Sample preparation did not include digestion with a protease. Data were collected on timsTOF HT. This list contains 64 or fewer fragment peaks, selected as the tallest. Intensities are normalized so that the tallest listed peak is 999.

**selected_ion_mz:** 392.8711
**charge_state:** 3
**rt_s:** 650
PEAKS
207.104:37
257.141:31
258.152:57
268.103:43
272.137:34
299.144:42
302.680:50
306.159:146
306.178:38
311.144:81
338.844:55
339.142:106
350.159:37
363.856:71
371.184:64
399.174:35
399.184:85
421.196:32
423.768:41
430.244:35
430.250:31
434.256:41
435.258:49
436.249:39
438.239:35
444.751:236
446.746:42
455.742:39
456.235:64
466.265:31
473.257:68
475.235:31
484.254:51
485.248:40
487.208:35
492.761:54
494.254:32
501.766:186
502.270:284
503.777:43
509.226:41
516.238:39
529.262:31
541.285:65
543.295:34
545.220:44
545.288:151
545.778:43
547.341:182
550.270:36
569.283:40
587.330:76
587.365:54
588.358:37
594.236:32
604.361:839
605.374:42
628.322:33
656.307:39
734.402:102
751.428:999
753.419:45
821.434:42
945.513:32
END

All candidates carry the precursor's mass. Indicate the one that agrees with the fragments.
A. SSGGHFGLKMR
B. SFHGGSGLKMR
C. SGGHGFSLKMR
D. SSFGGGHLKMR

Option A: SSGGHFGLKMR. The b and y ion matches total 11 for A, 6 for B, 5 for C and 5 for D.

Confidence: 0.99
Ion assignments:
- 751.428: y6+
- 604.361: y5+
- 444.751: y7++
- 501.766: y9++
- 547.341: y4+
- 545.288: y10++
- 306.159: y2+
- 339.142: internal SGGH
- 734.402: y6-NH3+
- 587.330: y5-NH3+
- 473.257: y8++
- 302.680: y5++
- 434.256: y3+
- 945.513: y8+
- 430.250: internal GLKM